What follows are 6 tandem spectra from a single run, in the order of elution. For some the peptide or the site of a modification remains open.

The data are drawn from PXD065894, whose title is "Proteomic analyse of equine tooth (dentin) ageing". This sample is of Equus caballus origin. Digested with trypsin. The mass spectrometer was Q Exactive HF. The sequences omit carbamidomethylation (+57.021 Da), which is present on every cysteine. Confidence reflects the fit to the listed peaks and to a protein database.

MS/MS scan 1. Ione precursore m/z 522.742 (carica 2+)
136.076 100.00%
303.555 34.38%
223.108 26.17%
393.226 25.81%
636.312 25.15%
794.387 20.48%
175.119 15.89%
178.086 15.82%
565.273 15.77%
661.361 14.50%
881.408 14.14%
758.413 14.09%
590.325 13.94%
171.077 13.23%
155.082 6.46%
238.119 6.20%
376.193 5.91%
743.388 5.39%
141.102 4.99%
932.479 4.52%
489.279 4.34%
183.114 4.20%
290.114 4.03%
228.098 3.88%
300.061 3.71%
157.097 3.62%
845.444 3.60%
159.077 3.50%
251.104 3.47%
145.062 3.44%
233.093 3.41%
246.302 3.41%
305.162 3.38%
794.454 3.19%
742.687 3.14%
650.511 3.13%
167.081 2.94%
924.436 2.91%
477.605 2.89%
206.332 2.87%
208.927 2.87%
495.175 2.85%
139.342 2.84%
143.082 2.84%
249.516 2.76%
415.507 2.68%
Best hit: YSGTAGDAFR - very high
Molecular formula: C45H65N13O16 | Source protein: Angiopoietin like 5 (ANGPTL5, F6TIT9) | Observed mass: 1043.469 Da
Fragment annotation: 136.08 [immonium Y] | 145.06 [int SG] | 159.08 [int GT] | 175.12 [y1] | 223.11 [a2] | 233.09 [b2-H2O] | 251.10 [b2] | 290.11 [b3-H2O] | 305.16 [y2-NH3] | 393.23 [y3] | 565.27 [y5] | 636.31 [y6] | 794.39 [y8] | 881.41 [y9]
Probable co-eluting peptide: LSSPATLNSR (2+, m/z 523.29): 376.19 [y3] | 489.28 [y4] | 590.33 [y5] | 661.36 [y6] | 758.41 [y7] | 845.44 [y8] | 932.48 [y9]

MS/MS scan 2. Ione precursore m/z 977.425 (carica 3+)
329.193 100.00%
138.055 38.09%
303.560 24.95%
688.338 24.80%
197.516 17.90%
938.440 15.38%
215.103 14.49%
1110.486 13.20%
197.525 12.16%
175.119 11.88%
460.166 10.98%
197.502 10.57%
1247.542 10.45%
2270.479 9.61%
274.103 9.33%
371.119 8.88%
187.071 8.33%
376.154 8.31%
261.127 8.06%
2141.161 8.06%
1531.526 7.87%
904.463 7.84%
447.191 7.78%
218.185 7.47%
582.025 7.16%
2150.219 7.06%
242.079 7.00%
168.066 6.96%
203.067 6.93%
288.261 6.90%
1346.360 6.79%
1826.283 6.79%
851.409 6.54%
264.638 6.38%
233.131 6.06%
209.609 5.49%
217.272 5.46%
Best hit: VDSGEADIM[Oxidation]ISFETGDHGDSYPFDGPR - high
Molecular formula: C125H180N32O48S | Source protein: Matrix metallopeptidase 20 (MMP20, F7BFH0) | Observed mass: 2929.253 Da
Fragment annotation: 175.12 [y1] | 187.07 [int GE] | 203.07 [int DS] | 215.10 [b2] | 233.13 [int IM[Oxidation]-CO] | 261.13 [int IM[Oxidation]] | 274.10 [int SGE] | 329.19 [y3] | 376.15 [int DIM[Oxidation]] | 447.19 [int ADIM[Oxidation]] | 688.34 [y6] | 851.41 [y7] | 938.44 [y8] | 1110.49 [y10] | 1247.54 [y11]

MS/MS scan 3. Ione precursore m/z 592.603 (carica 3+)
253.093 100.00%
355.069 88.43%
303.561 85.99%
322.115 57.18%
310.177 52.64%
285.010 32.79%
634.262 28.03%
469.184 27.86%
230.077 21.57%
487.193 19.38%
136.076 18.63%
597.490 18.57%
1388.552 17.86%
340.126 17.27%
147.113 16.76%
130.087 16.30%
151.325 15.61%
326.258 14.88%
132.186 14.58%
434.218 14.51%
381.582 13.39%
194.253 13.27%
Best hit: DHSFFVDEFDNLYK - high
Molecular formula: C83H110N18O26 | Source protein: Vitrin (VIT, F6QP96) | Observed mass: 1774.787 Da
Fragment annotation: 130.09 [y1-NH3] | 136.08 [immonium Y] | 147.11 [y1] | 230.08 [int DN] | 253.09 [b2] | 310.18 [y2] | 322.12 [b3-H2O] | 340.13 [b3] | 469.18 [b4-H2O] | 487.19 [b4] | 634.26 [b5]

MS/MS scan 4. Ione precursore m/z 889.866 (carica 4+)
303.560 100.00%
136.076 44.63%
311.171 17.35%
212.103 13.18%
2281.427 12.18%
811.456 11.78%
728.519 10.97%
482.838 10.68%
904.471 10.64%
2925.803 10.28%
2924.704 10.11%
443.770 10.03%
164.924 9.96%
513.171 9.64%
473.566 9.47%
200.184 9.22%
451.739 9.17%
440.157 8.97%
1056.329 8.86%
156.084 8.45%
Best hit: no reliable match
Observed mass: 3555.435 Da

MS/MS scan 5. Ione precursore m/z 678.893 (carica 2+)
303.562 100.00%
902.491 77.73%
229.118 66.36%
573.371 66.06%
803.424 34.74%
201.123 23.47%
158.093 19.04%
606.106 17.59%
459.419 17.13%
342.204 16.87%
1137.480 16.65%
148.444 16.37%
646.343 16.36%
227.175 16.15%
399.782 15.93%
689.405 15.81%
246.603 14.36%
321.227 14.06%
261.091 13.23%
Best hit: LDLLVDDTLALR - high
Molecular formula: C60H105N15O20 | Observed mass: 1355.771 Da
Fragment annotation: 158.09 [y1-NH3] | 201.12 [a2] | 227.18 [int LL] | 229.12 [b2] | 342.20 [b3] | 573.37 [y5] | 803.42 [y7] | 902.49 [y8]

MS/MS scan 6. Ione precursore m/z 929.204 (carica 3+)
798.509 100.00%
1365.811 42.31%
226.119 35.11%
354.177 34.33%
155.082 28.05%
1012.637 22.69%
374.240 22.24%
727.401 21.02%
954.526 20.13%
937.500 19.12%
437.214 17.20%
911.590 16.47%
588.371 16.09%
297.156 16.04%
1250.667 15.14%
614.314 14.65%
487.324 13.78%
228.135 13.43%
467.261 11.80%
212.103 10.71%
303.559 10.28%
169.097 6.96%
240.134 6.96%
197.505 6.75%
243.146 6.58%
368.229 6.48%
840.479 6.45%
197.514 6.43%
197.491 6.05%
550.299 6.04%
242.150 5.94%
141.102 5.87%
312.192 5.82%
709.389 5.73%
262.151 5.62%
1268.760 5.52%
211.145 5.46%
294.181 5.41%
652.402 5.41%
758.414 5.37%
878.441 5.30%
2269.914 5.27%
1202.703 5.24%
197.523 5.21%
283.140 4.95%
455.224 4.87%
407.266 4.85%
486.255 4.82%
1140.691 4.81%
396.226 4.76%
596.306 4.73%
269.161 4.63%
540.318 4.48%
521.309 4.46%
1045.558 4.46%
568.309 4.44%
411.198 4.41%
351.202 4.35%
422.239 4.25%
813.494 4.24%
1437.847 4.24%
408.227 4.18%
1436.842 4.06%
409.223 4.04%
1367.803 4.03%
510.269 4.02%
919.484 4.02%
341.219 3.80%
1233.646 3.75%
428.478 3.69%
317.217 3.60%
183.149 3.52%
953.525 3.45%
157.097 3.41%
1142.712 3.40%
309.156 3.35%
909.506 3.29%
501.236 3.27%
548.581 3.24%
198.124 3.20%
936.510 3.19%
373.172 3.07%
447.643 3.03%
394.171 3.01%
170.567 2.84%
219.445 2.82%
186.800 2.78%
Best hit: LGSDLQLLNPAAGVAPGAQTLPLTLGGLK - very high
Molecular formula: C125H213N33O38 | Source protein: Amelotin (AMTN, A0A9L0SF46) | Observed mass: 2784.590 Da
Fragment annotation: 141.10 [int PA-CO] | 155.08 [int PG] | 157.10 [int GV] | 169.10 [int PA] | 183.15 [int LP-CO] | 211.15 [int LP] | 212.10 [int NP] | 226.12 [int APG] | 228.14 [int LN] | 240.13 [b3-H2O] | 242.15 [int LQ] | 283.14 [int NPA] | 294.18 [int TLP-H2O] | 297.16 [int PAAG] | 312.19 [int TLP] | 317.22 [y3] | 341.22 [int LLN] | 354.18 [int NPAA] | 373.17 [b4] | 374.24 [y4] | 396.23 [int LNPA] | 455.22 [int PGAQT] | 467.26 [int PAAGVA] | 486.26 [b5] | 487.32 [y5] | 568.31 [int PGAQTL] | 588.37 [y6] | 596.31 [b6-H2O] | 614.31 [b6] | 709.39 [b7-H2O] | 727.40 [b7] | 798.51 [y8] | 840.48 [b8] | 911.59 [y9] | 936.51 [b9-H2O] | 937.50 [b9-NH3] | 954.53 [b9] | 1012.64 [y10] | 1140.69 [y11] | 1233.65 [b13-NH3] | 1250.67 [b13] | 1268.76 [y13] | 1365.81 [y14] | 1436.84 [y15] | 1437.85 [y15+i]